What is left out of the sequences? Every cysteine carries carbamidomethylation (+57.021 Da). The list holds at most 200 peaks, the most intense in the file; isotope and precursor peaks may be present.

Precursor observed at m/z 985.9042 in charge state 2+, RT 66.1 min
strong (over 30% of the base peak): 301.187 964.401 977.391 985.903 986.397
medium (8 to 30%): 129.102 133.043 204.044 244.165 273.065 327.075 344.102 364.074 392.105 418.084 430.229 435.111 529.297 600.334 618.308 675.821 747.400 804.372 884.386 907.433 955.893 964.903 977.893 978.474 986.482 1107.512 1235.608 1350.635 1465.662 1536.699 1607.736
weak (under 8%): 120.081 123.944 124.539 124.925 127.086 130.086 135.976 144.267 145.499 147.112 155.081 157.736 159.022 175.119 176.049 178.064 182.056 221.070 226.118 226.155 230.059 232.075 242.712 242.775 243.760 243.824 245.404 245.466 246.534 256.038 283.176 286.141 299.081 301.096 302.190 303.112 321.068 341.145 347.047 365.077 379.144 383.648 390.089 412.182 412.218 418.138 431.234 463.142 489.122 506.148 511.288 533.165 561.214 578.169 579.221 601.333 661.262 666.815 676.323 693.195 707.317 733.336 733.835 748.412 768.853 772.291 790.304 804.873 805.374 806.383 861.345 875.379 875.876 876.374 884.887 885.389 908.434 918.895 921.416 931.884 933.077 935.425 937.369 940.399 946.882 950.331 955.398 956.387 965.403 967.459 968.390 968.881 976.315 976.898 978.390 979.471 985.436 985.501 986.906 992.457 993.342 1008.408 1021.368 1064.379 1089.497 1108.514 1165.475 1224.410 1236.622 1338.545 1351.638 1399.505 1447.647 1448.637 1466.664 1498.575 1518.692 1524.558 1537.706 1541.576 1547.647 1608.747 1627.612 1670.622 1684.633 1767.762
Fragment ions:
* 147.112 = y1+ +K
* 244.165 = y2+ +P
* 301.187 = y3+ +G
* 430.229 = y4+ +E
* 529.297 = y5+ +V
* 600.334 = y6+ +A
* 747.400 = y7+ +F
* 907.433 = y8+ +C
* 978.474 = y9+ +A
* 1107.512 = y10+ +E
* 1235.608 = y11+ +K
* 618.308 = y11++
* 1350.635 = y12+ +D
* 675.821 = y12++
* 1465.662 = y13+ +D
* 733.336 = y13++
* 1536.699 = y14+ +A
* 768.853 = y14++
* 1607.736 = y15+ +A
* 804.372 = y15++
* 1767.762 = y16+ +C
* 884.386 = y16++
* 204.044 = b1+ +[Carbamyl]-C
* 364.074 = b2+ +C
* 435.111 = b3+ +A
* 506.148 = b4+ +A
* 993.342 = b8+
* 1064.379 = b9+ +A
* 1224.410 = b10+ +C
* 1541.576 = b13+ +FAV
* 1670.622 = b14+ +E
* 129.102 = y1-H2O+
* 130.086 = y1-NH3+
* 226.155 = y2-H2O+
* 283.176 = y3-H2O+
* 412.218 = y4-H2O+
* 511.288 = y5-H2O+
* 1089.497 = y10-H2O+
* 666.815 = y12-H2O++
* 1447.647 = y13-H2O+
* 1518.692 = y14-H2O+
* 875.379 = y16-H2O++
* 875.876 = y16-NH3++
* 976.315 = b8-NH3+
* 1524.558 = b13-NH3+
* 176.049 = a1+
* 976.898 = p-H2O++
* 977.391 = p-NH3++
* 985.903 = p++
* 127.086 = GP-CO internal
* 155.081 = GP internal
* 232.075 = CA internal
* 286.141 = VEG internal
* 303.112 = CAA internal
* 379.144 = ACF internal
* 418.138 = CAAD internal
* 120.081 = imm F
* 133.043 = imm C(cam)
* 302.190 = y3+ isotope
* 365.077 = b2+ isotope
* 431.234 = y4+ isotope
* 601.333 = y6+ isotope
* 676.323 = y12++ isotope
* 733.835 = y13++ isotope
* 804.873 = y15++ isotope
* 805.374 = y15++ 2nd isotope
* 876.374 = y16-NH3++ isotope
* 884.887 = y16++ isotope
* 885.389 = y16++ 2nd isotope
* 908.434 = y8+ isotope
* 977.893 = p-NH3++ isotope
* 978.390 = p-NH3++ 2nd isotope
* 979.471 = y9+ isotope
* 986.397 = p++ isotope
* 986.906 = p++ 2nd isotope
* 1108.514 = y10+ isotope
* 1236.622 = y11+ isotope
* 1351.638 = y12+ isotope
* 1466.664 = y13+ isotope
* 1537.706 = y14+ isotope
* 1608.747 = y15+ isotope
Sequence: [Carbamyl]-CCAADDKEACFAVEGPK
Estimated confidence: 0.90
Lower-ranked matches: none in contention
PTMs: carbamylation on the N-terminus | Molecular formula: C79H123N23O30S3 | Explained intensity: 71% | Protein: Albumin (ALB, P02769) | Location: 581-597 | Observed mass: 1969.794 Da | Stretches of unproven order: none

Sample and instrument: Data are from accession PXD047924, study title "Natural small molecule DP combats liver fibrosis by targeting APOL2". The sample originates from Homo sapiens. Conditions of this sample: strain: LX-2; material: hepatic stellate cells (live-cell labeling); comparison: 20 µM DP-PT probe versus 20 µM DP-PT probe plus 100 µM DP. The proteins had been digested by trypsin. MS instrument: Q Exactive | fragmentation: HCD.